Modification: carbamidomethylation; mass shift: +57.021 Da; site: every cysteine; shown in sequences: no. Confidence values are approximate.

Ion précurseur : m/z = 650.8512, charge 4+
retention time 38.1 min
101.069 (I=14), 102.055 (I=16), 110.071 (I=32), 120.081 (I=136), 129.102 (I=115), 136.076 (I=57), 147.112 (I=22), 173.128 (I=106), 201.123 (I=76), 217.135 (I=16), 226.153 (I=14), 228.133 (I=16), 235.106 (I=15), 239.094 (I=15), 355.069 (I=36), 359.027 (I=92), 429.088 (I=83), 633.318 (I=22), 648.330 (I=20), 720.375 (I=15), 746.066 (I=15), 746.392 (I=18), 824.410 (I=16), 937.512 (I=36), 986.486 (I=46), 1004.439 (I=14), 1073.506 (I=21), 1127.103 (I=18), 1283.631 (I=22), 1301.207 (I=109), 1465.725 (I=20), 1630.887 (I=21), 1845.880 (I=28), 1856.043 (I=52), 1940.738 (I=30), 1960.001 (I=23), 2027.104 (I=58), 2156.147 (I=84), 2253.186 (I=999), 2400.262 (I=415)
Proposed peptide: SLFPEGNPKEASLKRPPTAGTQFK
ID confidence: strong
Mass error: -0.1 ppm
Share of listed intensity explained: 72%
From protein: Unconventional myosin-Ia (Myo1a, O88329)
Location: 545-568
Taxon: Mus musculus
Observed mass: 2599.376 Da
Annotation: imm. Q (101.069), imm. E (102.055), imm. F (120.081), y1-18 (129.102), y1 (147.112), a2 (173.128), b2 (201.123), internal PK (226.153), y21(2+) (1127.103), y15 (1630.887), y17 (1856.043), y19 (2027.104), y20 (2156.147), y21 (2253.186), y22 (2400.262)

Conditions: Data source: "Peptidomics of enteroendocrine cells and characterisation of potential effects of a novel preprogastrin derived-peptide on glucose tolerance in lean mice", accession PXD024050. Sample organism: Mus musculus. These are peptides measured without any protease digest. The mass spectrometer was Q Exactive.